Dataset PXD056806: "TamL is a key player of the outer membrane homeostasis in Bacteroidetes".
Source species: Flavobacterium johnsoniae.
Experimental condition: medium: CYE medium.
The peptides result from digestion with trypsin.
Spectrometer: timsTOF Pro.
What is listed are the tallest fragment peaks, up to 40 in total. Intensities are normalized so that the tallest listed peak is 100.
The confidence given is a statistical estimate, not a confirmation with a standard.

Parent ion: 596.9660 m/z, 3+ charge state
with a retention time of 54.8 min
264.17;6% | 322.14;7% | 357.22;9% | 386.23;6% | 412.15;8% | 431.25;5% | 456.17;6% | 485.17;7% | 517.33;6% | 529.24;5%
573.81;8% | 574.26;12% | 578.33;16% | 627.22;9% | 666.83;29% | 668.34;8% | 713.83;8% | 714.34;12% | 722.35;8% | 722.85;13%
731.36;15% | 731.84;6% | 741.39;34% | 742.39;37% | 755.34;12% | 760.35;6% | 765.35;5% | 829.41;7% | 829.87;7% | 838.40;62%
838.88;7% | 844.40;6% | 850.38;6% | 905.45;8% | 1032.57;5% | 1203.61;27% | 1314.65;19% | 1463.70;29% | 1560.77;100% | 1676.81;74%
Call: IDVEEGNKYYFGNIK [near certain, 99%]
Mods: none
Formula: C82H121N19O26
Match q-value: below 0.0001
Order taken from the database: N7-Y9, F11-N13, I14-K15
Fragment annotation:
264.17;6% <n/a> | 322.14;7% <n/a> | 357.22;9% <y3-17> | 386.23;6% <n/a> | 412.15;8% <n/a> | 431.25;5% <n/a> | 456.17;6% <n/a> | 485.17;7% <n/a> | 517.33;6% <n/a> | 529.24;5% <n/a>
573.81;8% <y9^2+> | 574.26;12% <n/a> | 578.33;16% <y5> | 627.22;9% <n/a> | 666.83;29% <y11^2+> | 668.34;8% <n/a> | 713.83;8% <n/a> | 714.34;12% <n/a> | 722.35;8% <y12-18^2+> | 722.85;13% <y12-17^2+>
731.36;15% <y12^2+> | 731.84;6% <n/a> | 741.39;34% <y6> | 742.39;37% <n/a> | 755.34;12% <n/a> | 760.35;6% <n/a> | 765.35;5% <b13^2+> | 829.41;7% <y14-18^2+> | 829.87;7% <n/a> | 838.40;62% <y14^2+>
838.88;7% <n/a> | 844.40;6% <n/a> | 850.38;6% <n/a> | 905.45;8% <n/a> | 1032.57;5% <n/a> | 1203.61;27% <y10> | 1314.65;19% <y11-18> | 1463.70;29% <n/a> | 1560.77;100% <y13> | 1676.81;74% <n/a>